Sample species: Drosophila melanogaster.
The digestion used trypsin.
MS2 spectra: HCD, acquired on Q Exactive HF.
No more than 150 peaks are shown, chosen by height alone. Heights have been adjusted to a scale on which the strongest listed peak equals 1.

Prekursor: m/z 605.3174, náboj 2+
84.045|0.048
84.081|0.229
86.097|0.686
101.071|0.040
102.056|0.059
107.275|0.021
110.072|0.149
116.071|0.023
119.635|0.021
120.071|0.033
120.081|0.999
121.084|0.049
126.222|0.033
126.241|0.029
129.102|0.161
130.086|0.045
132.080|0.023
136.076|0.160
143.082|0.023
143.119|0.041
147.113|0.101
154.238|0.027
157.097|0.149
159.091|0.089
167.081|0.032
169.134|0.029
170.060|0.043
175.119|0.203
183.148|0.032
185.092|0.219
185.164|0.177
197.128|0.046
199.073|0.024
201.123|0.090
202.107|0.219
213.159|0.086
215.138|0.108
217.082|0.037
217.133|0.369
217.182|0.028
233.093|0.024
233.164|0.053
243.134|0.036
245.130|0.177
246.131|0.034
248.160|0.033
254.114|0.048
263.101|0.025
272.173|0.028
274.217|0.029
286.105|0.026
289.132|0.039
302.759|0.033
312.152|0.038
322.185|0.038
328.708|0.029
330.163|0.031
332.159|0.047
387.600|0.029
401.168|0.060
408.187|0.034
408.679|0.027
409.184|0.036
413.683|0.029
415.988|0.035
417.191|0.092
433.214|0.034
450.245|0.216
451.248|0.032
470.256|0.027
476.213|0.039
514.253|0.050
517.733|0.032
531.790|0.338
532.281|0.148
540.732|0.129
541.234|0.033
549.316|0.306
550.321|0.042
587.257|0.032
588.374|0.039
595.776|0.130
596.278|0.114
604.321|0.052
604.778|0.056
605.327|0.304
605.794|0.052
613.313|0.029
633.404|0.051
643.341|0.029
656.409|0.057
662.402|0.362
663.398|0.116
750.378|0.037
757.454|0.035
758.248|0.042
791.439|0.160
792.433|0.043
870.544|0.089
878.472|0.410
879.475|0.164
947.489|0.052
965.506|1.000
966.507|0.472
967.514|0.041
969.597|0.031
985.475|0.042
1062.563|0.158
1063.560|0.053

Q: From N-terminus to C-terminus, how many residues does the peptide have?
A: It contains 10 residues.

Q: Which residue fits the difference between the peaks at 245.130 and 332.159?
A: Peak-to-peak difference 87.029; matches serine (S), residue mass 87.032.

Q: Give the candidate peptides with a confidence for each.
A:
1) FPSSELVQFR (high)

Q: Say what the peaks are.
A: 84.045 [imm(E-H2O)], 86.097 [imm(L/I)], 101.071 [imm(Q)], 102.056 [imm(E)], 120.081 [imm(F)], 121.084 [imm(F) 13C], 157.097 [int(PS-CO)], 167.081 [int(PS-H2O)], 175.119 [y_1], 185.092 [int(PS)], 185.164 [int(LV-CO)], 199.073 [int(SE-H2O)], 213.159 [int(LV)], 215.138 [int(EL-CO)], 217.082 [int(SE)], 217.133 [a_2], 243.134 [int(EL)], 245.130 [b_2], 246.131 [b_2 13C], 322.185 [y_2], 332.159 [b_3], 401.168 [int(PSSE)], 433.214 [y_3-NH3], 450.245 [y_3], 451.248 [y_3 13C], 514.253 [int(PSSEL)], 531.790 [y_9++], 532.281 [y_4-NH3], 549.316 [y_4], 550.321 [y_4 13C], 662.402 [y_5], 791.439 [y_6], 878.472 [y_7], 879.475 [y_7 13C], 947.489 [y_8-H2O], 965.506 [y_8], 966.507 [y_8 13C], 967.514 [y_8 13C2], 1062.563 [y_9], 1063.560 [y_9 13C]

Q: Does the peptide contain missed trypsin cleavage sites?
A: The peptide contains none.

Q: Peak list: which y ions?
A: y1, y2, y3, y4, y5, y6, y7, y8 and y9.

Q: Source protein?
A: Morpheyus, isoform A (mey, Q9V9X1), residues 617 to 626.

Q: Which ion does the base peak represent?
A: At m/z 965.506: y_8, corresponding to the last 8 residues (SSELVQFR), charge 1+.